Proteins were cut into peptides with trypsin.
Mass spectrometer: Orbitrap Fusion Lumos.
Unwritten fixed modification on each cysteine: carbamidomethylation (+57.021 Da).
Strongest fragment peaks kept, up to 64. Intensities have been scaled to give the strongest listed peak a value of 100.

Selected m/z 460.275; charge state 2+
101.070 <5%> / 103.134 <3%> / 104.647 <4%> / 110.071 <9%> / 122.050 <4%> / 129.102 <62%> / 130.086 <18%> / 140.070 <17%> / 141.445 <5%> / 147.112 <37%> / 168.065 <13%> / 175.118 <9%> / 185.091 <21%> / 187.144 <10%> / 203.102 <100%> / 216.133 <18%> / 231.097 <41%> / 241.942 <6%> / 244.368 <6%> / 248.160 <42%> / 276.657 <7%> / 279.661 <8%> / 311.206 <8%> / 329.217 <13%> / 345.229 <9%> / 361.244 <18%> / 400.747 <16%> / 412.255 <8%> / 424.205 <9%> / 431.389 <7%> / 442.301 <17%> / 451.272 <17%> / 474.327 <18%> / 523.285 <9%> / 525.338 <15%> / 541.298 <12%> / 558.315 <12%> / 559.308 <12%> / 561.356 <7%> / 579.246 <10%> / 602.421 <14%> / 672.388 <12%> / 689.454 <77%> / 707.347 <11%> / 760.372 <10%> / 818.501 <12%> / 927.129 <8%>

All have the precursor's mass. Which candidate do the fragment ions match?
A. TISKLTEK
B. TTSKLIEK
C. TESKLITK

TESKLITK, listed as C. Matched b and y ions by option: 2 for A, 3 for B and 11 for C.

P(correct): 0.99
Annotated peaks: 147.112 is y1, 248.160 is y2, 361.244 is y3, 474.327 is y4, 602.421 is y5, 689.454 is y6, 345.229 is y6(2+), 818.501 is y7, 231.097 is b2, 559.308 is b5, 672.388 is b6, 129.102 is y1-H2O, 130.086 is y1-NH3, 400.747 is y7-H2O(2+), 541.298 is b5-H2O, 203.102 is a2, 451.272 is prec-H2O(2+), 216.133 is internal-SK, 311.206 is internal-SKL-H2O, 329.217 is internal-SKL, 442.301 is internal-SKLI